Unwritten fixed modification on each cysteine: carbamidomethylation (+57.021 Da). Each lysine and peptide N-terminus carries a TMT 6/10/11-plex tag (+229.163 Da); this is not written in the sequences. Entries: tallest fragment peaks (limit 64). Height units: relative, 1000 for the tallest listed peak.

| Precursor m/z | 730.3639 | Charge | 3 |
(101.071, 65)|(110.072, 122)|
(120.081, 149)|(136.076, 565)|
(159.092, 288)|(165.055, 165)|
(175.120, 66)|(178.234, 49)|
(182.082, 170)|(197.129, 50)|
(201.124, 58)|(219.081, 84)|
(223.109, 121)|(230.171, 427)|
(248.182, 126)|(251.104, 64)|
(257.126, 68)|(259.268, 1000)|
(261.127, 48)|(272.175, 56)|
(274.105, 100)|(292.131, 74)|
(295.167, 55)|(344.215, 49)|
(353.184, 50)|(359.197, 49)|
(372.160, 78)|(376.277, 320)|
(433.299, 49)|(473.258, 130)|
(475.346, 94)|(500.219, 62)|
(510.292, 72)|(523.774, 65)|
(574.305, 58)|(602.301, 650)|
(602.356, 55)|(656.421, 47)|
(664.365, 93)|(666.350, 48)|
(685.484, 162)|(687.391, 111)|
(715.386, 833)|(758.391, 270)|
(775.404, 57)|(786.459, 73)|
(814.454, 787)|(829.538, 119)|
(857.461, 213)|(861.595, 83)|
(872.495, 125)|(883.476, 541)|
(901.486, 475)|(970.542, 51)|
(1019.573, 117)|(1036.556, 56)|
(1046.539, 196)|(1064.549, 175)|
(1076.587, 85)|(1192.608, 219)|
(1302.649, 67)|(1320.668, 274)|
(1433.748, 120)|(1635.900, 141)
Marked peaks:
m/z 182.08: y1
m/z 295.17: y2
m/z 344.22: b1
m/z 473.26: b2
m/z 602.30: b3
m/z 715.39: b4
m/z 814.45: b5
m/z 901.49: b6
m/z 1064.55: b7
m/z 1192.61: b8
m/z 1320.67: b9
m/z 1433.75: b10
m/z 883.48: b6-18
m/z 1046.54: b7-18
m/z 1302.65: b9-18
m/z 574.31: a3
m/z 687.39: a4
m/z 786.46: a5
m/z 1036.56: a7
m/z 219.08: internal M(+15.99)A
m/z 223.11: internal SY-28
m/z 251.10: internal SY
m/z 257.13: internal QQ
m/z 261.13: internal LM(+15.99)
m/z 292.13: internal YQ
m/z 101.07: Q immonium
m/z 136.08: Y immonium
m/z 159.09: W immonium
m/z 230.17: whole tag
Candidate: NEELVSYQQLM(+15.99)AGWIY [confident, 99%]
Molecular formula: C97[13C]4H150N21[15N]O30S; Precursor error: -0.7 ppm; Share of listed intensity explained: 61%; Backbone bonds with an ion: 12 of 15; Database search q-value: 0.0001; Protein's organism: Bacillus subtilis; Observed mass: 2188.070 Da

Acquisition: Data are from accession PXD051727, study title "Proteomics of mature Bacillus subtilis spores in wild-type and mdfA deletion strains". The sample derives from Bacillus subtilis PY79. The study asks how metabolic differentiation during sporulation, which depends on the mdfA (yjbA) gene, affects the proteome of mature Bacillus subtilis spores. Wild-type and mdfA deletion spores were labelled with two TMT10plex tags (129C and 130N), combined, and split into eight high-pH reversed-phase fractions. Recorded for this sample: strain: PY79; material: mature spores; extract: high pH reversed-phase peptide fraction; fraction: 4. Protease used: trypsin. Acquisition was done on Orbitrap Fusion.